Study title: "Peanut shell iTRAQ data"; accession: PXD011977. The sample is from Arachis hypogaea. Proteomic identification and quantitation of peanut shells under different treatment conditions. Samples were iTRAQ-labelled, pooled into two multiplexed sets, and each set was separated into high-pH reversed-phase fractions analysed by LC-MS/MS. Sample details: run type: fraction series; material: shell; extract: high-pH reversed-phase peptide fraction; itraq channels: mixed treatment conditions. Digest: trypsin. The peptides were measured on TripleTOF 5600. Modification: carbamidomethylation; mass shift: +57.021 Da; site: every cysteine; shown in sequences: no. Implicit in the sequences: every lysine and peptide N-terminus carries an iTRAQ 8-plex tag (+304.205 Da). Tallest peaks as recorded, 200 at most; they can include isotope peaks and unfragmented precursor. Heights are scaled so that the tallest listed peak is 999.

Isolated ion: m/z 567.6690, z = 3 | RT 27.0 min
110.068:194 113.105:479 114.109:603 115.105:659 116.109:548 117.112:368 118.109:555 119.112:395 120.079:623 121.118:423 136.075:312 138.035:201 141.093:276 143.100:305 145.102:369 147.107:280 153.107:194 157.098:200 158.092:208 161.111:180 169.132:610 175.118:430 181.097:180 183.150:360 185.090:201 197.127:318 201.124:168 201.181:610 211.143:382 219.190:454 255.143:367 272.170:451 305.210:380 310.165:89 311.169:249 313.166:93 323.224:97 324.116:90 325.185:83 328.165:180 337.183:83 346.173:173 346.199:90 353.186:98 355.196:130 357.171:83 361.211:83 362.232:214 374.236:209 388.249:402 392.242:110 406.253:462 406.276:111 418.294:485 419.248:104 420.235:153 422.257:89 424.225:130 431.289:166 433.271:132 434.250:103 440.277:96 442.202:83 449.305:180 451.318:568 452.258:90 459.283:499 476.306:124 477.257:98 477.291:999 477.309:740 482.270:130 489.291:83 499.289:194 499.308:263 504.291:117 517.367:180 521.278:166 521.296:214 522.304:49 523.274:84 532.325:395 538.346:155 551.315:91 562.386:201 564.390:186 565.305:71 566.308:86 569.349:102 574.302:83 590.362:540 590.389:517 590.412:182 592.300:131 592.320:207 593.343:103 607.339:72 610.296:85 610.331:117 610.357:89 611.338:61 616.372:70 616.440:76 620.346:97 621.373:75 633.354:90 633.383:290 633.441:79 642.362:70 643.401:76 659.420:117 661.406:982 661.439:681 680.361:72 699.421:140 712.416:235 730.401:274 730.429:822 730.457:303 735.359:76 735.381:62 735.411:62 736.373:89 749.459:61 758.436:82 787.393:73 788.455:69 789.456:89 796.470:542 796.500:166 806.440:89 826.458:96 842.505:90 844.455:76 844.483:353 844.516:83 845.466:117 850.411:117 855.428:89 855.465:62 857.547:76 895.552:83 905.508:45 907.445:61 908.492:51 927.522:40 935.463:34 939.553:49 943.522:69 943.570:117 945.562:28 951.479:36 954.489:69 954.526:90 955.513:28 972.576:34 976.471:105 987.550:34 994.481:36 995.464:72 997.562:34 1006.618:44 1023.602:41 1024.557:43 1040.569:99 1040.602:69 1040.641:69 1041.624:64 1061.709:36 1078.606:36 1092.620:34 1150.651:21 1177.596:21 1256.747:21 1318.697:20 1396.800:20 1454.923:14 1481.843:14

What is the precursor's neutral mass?
Neutral mass = 3 × (m/z − 1.00728) = 1699.985 Da.

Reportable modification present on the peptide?
No, none to report.

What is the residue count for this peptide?
It has 13 residues.

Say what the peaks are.
113.11 tag reporter; 114.11 tag reporter; 115.11 tag reporter; 116.11 tag reporter; 117.11 tag reporter; 118.11 tag reporter; 119.11 tag reporter; 121.12 tag reporter; 158.09 y1-NH3; 175.12 y1; 255.14 y2-NH3; 272.17 y2; 305.21 intact tag; 311.17 internal PVN; 328.17 internal PTF-H2O; 346.17 internal PTF; 406.25 b1; 449.31 a2; 459.28 b2-H2O; 477.29 b2; 532.33 y4; 562.39 a3; 590.39 b3; 633.38 y5; 643.40 b4-H2O; 661.41 b4; 712.42 y6-H2O; 730.43 y6; 826.46 y7-H2O; 844.48 y7; 857.55 b6; 943.52 y8; 1040.57 y9

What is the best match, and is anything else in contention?
- TAIAPVNPTFLPR (0.99)

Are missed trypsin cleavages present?
None present.

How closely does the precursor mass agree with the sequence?
The computed m/z is 567.6715; the error is therefore -4.5 ppm.

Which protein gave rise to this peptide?
RRM domain-containing protein (Ahy_A10g048987, A0A445B6I1), residues 288 to 300.

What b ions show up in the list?
b1, b2, b3, b4 and b6.